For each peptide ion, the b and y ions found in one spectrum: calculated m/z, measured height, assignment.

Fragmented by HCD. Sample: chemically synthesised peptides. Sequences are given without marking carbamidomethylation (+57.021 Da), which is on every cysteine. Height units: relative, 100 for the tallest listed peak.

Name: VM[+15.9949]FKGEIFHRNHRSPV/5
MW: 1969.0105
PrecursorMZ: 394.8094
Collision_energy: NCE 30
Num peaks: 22
118.0863 7 y(1)
215.1390 23 y(2)
247.1111 7 b(2)
289.1632 3 y(7)^3
298.1692 3 y(5)^2
302.1711 4 y(3)
334.8495 7 y(8)^3
354.6729 3 b(6)^2
383.8723 11 y(9)^3
421.5670 10 y(10)^3
433.2412 16 y(7)^2
458.2722 10 y(4)
483.5884 22 y(12)^3
501.7707 86 y(8)^2
526.2867 26 y(13)^3
553.2786 4 b(9)^2
575.3049 100 y(9)^2
579.2960 15 b(5)
618.3177 7 b(15)^3
631.8469 29 y(10)^2
696.3682 8 y(11)^2
724.8789 41 y(12)^2

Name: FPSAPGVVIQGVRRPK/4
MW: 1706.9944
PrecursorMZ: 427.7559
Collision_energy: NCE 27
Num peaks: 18
245.1284 1 b(2)
318.5383 2 y(8)^3
332.1605 1 b(3)
351.5611 5 y(9)^3
356.7325 2 y(6)^2
403.1976 9 b(4)
420.7617 24 y(7)^2
435.9420 6 y(12)^3
477.3038 74 y(8)^2
520.9826 3 y(15)^3
526.8380 100 y(9)^2
557.2719 31 b(6)
576.3722 8 y(10)^2
604.8829 13 y(11)^2
653.4093 4 y(12)^2
656.3402 13 b(7)
732.4439 1 y(14)^2
755.4086 1 b(8)

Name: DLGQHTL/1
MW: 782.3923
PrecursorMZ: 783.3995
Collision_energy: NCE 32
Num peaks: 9
229.1183 29 b(2)
233.1496 11 y(2)
286.1397 10 b(3)
370.2085 100 y(3)
414.1983 14 b(4)
551.2573 81 b(5)
555.2885 19 y(5)
652.3049 66 b(6)
668.3726 25 y(6)

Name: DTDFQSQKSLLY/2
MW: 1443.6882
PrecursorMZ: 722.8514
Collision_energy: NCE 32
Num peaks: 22
182.0812 84 y(1)
217.0819 46 b(2)
295.1652 77 y(2)
332.1089 100 b(3)
408.2493 1 y(3)
475.7143 7 b(8)^2
479.1772 29 b(4)
519.2303 12 b(9)^2
575.7724 3 b(10)^2
607.2358 24 b(5)
623.3763 24 y(5)
694.2679 16 b(6)
751.4349 7 y(6)
822.3264 17 b(7)
838.4669 27 y(7)
950.4214 9 b(8)
966.5255 10 y(8)
1037.4534 57 b(9)
1113.5939 6 y(9)
1150.5375 47 b(10)
1228.6208 4 y(10)
1263.6216 5 b(11)

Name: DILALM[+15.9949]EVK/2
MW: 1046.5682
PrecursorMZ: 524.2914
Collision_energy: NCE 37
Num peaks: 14
147.1128 15 y(1)
229.1183 100 b(2)
246.1812 25 y(2)
318.1753 3 y(5)^2
342.2024 19 b(3)
375.2238 16 y(3)
410.2359 1 y(7)^2
413.2395 7 b(4)
522.2592 26 y(4)
526.3235 1 b(5)
635.3433 48 y(5)
673.3589 4 b(6)
706.3804 56 y(6)
819.4645 36 y(7)

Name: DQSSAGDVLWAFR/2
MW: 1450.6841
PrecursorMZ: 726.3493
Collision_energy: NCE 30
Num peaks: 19
175.1190 12 y(1)
244.0928 87 b(2)
322.1874 16 y(2)
331.1248 21 b(3)
393.2245 36 y(3)
418.1569 6 b(4)
489.1940 3 b(5)
546.2155 1 b(6)
579.3038 43 y(4)
661.2424 3 b(7)
692.3879 40 y(5)
760.3108 3 b(8)
791.4563 32 y(6)
873.3948 2 b(9)
906.4832 19 y(7)
963.5047 100 y(8)
1034.5417 54 y(9)
1121.5739 52 y(10)
1208.6058 89 y(11)

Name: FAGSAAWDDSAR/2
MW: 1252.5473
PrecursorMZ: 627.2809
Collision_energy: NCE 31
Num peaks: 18
175.1190 20 y(1)
219.1128 56 b(2)
246.1561 4 y(2)
276.1343 23 b(3)
333.1881 26 y(3)
363.1663 9 b(4)
375.1643 3 y(6)^2
410.6828 2 y(7)^2
434.2034 6 b(5)
448.2150 29 y(4)
505.2405 3 b(6)
563.2420 40 y(5)
749.3213 83 y(6)
820.3584 88 y(7)
891.3955 48 y(8)
978.4276 25 y(9)
1035.4490 100 y(10)
1106.4861 22 y(11)

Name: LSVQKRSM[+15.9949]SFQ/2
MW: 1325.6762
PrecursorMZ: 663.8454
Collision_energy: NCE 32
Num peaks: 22
147.0764 100 y(1)
201.1234 45 b(2)
294.1448 35 y(2)
300.1918 4 b(3)
381.1768 5 y(3)
400.2429 3 b(7)^2
428.2504 8 b(4)
450.2238 4 y(7)^2
514.2531 22 y(8)^2
517.2766 9 b(9)^2
563.7873 40 y(9)^2
590.8108 31 b(10)^2
607.3033 66 y(10)^2
712.4464 15 b(6)
771.3454 31 y(6)
799.4785 4 b(7)
899.4404 46 y(7)
1027.4989 49 y(8)
1033.5459 8 b(9)
1126.5674 22 y(9)
1180.6143 20 b(10)
1213.5994 11 y(10)

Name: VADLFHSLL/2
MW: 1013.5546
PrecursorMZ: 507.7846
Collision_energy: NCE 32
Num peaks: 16
132.1019 29 y(1)
171.1128 100 b(2)
245.1860 8 y(2)
286.1397 52 b(3)
342.1792 5 b(6)^2
385.6952 8 b(7)^2
399.2238 6 b(4)
442.2372 3 b(8)^2
469.2769 72 y(4)
616.3453 31 y(5)
683.3511 6 b(6)
729.4294 20 y(6)
770.3832 15 b(7)
844.4564 84 y(7)
883.4672 5 b(8)
915.4935 87 y(8)

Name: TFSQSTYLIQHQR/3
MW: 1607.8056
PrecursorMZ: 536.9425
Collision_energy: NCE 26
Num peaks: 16
175.1190 3 y(1)
249.1234 19 b(2)
303.1775 4 y(2)
336.1554 2 b(3)
440.2365 6 y(3)
479.2669 2 y(7)^2
529.7907 5 y(8)^2
568.2950 11 y(4)
573.3067 17 y(9)^2
637.3360 9 y(10)^2
680.8521 100 y(11)^2
754.3862 7 y(12)^2
794.4631 7 y(6)
957.5265 3 y(7)
1058.5741 4 y(8)
1145.6062 5 y(9)

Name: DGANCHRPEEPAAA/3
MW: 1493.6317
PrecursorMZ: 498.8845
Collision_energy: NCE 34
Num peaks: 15
161.0921 27 y(2)
173.0557 5 b(2)
244.0928 5 b(3)
358.1357 3 b(4)
406.1668 3 b(7)^2
518.1664 2 b(5)
519.2145 10 b(9)^2
583.7358 100 b(10)^2
632.2622 63 b(11)^2
655.2253 4 b(6)
667.7808 92 b(12)^2
703.2993 16 b(13)^2
811.3264 12 b(7)
1037.4218 2 b(9)
1166.4644 8 b(10)

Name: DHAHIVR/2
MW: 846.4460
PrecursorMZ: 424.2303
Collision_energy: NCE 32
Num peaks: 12
175.1190 25 y(1)
253.0931 84 b(2)
262.6688 5 y(4)^2
274.1874 5 y(2)
298.1874 4 y(5)^2
324.1302 21 b(3)
366.7168 19 y(6)^2
387.2714 19 y(3)
461.1891 8 b(4)
524.3303 72 y(4)
574.2732 6 b(5)
595.3674 100 y(5)

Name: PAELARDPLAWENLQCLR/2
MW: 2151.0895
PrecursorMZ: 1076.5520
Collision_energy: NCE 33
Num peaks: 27
169.0972 7 b(2)
175.1190 18 y(1)
288.2030 6 y(2)
298.1397 17 b(3)
411.2238 9 b(4)
448.2337 2 y(3)
482.2609 7 b(5)
576.2922 3 y(4)
638.3621 17 b(6)
675.3461 2 b(12)^2
689.3763 3 y(5)
753.3890 100 b(7)
788.9095 2 b(14)^2
803.4193 24 y(6)
871.4438 2 y(14)^2
927.9858 32 y(15)^2
932.4619 6 y(7)
963.5258 8 b(9)
1034.5629 13 b(10)
1118.5411 11 y(8)
1189.5782 9 y(9)
1220.6422 7 b(11)
1349.6848 12 b(12)
1399.7151 82 y(11)
1463.7278 3 b(13)
1514.7421 8 y(12)
1576.8118 3 b(14)

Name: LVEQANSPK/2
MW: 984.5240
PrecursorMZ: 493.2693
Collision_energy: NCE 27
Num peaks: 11
213.1598 36 b(2)
244.1656 5 y(2)
331.1976 6 y(3)
342.2024 4 b(3)
387.1931 4 y(7)^2
436.7273 5 y(8)^2
445.2405 6 y(4)
516.2776 13 y(5)
644.3362 20 y(6)
773.3788 100 y(7)
872.4472 12 y(8)